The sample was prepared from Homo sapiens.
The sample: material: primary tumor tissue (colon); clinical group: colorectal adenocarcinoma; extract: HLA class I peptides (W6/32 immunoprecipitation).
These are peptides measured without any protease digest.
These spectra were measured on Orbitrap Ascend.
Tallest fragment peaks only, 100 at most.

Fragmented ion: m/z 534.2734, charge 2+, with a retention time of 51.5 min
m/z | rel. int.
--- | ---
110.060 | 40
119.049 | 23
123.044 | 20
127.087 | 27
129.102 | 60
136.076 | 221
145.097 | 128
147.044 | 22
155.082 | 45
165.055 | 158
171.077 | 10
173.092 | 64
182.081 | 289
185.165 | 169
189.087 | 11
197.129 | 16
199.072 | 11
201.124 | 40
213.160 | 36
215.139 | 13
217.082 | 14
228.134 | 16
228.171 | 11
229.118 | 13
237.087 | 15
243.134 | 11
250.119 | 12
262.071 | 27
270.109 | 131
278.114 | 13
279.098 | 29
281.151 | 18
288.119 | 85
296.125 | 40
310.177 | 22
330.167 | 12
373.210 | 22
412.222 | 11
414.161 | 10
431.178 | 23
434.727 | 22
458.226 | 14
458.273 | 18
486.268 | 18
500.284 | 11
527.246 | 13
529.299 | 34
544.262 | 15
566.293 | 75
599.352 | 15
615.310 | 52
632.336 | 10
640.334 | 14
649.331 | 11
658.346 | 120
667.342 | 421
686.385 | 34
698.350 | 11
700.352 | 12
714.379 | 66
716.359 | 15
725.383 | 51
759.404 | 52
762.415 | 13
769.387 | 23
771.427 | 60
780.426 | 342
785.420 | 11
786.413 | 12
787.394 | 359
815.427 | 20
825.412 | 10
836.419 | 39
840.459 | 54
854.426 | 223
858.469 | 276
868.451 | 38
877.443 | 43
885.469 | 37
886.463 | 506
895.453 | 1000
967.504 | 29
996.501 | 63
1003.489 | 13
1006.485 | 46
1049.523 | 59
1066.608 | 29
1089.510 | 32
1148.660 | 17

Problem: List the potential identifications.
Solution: ATDLTREVY (almost certain, 99%)

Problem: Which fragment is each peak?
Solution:
- y1, 182.08
- y2, 281.15
- y4, 566.29
- y5, 667.34
- y6, 780.43
- y7, 895.45
- y8, 996.50
- b2, 173.09
- b3, 288.12
- b6, 658.35
- b7, 787.39
- b8, 886.46
- y5-H2O, 649.33
- y6-H2O, 762.42
- y7-H2O, 877.44
- b2-H2O, 155.08
- b3-H2O, 270.11
- b7-H2O, 769.39
- b8-H2O, 868.45
- b8-H2O++, 434.73
- a2, 145.10
- a7, 759.40
- a8, 858.47
- internal TD-CO, 189.09
- internal LT-H2O, 197.13
- internal TD-H2O, 199.07
- internal DL-CO, 201.12
- internal LT, 215.14
- internal TD, 217.08
- internal DL, 229.12
- internal TDL, 330.17
- internal DLTR, 486.27
- internal LTRE, 500.28
- imm Y, 136.08

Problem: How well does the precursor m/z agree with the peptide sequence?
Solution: Expected m/z 534.2720; deviation +2.6 ppm.